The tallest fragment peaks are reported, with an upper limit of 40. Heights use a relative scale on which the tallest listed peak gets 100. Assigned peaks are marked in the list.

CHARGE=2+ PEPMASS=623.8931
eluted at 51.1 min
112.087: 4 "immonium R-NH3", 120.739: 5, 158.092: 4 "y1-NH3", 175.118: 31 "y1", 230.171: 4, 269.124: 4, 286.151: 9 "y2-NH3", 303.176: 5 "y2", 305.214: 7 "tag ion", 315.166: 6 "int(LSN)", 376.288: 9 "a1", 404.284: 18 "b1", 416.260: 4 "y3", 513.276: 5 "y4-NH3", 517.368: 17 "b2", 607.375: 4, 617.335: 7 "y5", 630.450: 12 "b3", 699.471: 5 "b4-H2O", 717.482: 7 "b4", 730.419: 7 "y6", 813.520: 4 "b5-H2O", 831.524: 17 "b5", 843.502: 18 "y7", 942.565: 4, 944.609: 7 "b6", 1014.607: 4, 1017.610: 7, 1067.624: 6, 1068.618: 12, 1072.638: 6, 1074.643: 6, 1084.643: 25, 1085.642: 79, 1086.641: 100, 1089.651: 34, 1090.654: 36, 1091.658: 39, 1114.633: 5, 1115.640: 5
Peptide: [TMTpro]-VLLSNLQR (firm)
Formula: C49[13C]7H100N14[15N]2O15; Precursor error: -1.1 ppm; Explained intensity: 34%; Bonds covered: 7 of 7; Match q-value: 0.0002; From protein: Microtubule cross-linking factor 2 (MTCL2, O94964); Neutral mass: 1245.772 Da

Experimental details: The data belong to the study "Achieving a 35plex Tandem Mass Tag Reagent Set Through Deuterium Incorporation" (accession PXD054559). The sample was obtained from Homo sapiens. The sample: material: cells. Cleaved with trypsin. Ion dissociation was performed by HCD.